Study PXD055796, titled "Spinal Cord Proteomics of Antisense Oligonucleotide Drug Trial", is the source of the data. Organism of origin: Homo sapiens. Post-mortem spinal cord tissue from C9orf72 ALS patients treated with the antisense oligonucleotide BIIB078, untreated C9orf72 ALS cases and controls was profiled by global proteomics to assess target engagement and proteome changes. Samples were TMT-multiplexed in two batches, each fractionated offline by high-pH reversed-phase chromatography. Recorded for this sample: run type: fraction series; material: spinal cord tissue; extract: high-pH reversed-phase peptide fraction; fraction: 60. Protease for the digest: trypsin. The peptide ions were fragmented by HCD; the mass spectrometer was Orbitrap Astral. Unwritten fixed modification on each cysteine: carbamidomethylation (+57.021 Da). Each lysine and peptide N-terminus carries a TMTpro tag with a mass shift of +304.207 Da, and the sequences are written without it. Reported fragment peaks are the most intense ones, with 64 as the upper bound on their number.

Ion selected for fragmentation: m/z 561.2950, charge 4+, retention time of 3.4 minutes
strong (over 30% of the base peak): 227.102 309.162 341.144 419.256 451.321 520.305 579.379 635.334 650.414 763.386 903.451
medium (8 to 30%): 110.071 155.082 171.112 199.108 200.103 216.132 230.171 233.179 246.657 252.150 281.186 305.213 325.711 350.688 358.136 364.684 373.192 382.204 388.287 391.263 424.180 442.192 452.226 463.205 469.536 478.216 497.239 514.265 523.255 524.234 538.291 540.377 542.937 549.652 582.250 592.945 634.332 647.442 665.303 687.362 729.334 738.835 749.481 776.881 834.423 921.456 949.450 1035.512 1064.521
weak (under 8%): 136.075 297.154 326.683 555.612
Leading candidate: NTDQASMPENTVAQK
Confidence in the match: almost certain
PTMs: only the fixed ones
Molecular formula: C81[13C]14H158N22[15N]4O33S
Calculated mass: 2241.1556 Da
Error: -2.1 ppm
Share of listed intensity explained: 58%
Cleavages seen: 10 of 14
Source protein: Myosin-10 (MYH10, P35580)
Location: 366-380
Precursor neutral mass: 2241.151 Da
Order not fixed by the main ion series: M7-T11
Annotation:
m/z 171.11: internal VA
m/z 199.11: internal PE-28
m/z 200.10: internal QA
m/z 227.10: internal PE
m/z 305.21: tag ion
m/z 325.71: y3^2
m/z 341.14: internal PEN
m/z 391.26: a1
m/z 419.26: b1
m/z 442.19: internal PENT
m/z 451.32: y1
m/z 520.31: b2
m/z 579.38: y2
m/z 635.33: b3
m/z 650.41: y3
m/z 749.48: y4
m/z 763.39: b4
m/z 834.42: b5
m/z 903.45: b6-18
m/z 921.46: b6